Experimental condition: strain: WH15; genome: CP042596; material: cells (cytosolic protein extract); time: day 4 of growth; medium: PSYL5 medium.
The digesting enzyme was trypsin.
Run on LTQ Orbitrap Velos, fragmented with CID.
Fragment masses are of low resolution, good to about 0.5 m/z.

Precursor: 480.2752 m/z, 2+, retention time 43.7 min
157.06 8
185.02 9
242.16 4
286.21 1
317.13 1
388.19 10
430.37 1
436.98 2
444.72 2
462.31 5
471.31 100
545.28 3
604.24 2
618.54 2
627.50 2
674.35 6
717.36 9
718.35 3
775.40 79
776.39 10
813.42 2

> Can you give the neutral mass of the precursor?
958.536 Da [(m/z − 1.00728) × 2].

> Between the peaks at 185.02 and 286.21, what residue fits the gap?
Delta = 101.19; match: threonine (T) (residue mass 101.05).

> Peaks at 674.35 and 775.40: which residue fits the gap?
Between the peaks lies a gap of 101.05, matching threonine (T), for which the residue mass is 101.05.

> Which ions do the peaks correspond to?
y3 +GIK = 317.13; y5 +DL = 545.28; y6 +E = 674.35; y7 +T = 775.40; y7^2+ = 388.19; b2 +AI = 185.02; b3 +T = 286.21; b8 = 813.42; y2-H2O = 242.16; a2 = 157.06; p-H2O^2+ = 471.31; y7 isotope = 776.39

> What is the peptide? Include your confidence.
AITEDLGIK - near certain, 99%

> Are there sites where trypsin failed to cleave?
Count: 0.

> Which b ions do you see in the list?
b2, b3 and b8.